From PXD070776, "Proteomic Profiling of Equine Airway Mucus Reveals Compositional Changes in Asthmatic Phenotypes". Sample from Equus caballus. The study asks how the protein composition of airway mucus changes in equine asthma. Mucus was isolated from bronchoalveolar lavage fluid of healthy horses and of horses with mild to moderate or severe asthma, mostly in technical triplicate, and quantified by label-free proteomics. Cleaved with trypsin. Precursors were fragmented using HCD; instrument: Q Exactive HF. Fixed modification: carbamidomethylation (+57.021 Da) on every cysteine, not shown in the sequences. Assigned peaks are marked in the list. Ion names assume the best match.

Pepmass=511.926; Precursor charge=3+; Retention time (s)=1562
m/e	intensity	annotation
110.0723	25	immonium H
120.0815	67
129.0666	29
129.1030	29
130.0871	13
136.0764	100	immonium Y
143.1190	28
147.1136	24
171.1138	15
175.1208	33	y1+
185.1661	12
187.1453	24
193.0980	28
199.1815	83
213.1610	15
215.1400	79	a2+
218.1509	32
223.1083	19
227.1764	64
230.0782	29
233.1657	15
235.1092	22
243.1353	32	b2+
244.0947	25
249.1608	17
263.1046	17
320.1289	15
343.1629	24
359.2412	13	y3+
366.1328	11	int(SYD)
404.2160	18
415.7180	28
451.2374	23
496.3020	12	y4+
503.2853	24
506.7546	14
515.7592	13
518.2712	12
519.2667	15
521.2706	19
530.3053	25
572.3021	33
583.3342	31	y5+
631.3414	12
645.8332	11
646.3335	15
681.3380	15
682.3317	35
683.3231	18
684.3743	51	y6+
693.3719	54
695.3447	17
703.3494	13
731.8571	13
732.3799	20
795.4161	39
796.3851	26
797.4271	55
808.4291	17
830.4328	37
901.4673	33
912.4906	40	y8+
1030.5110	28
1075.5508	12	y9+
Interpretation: LEESYDLTSHLAR (very high, 99%)
PTMs: none; Formula: C66H104N18O24; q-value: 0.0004; Measured neutral mass: 1532.756 Da; Order taken from the database: L1-E2, E3-S4, D6-L7, L11-A12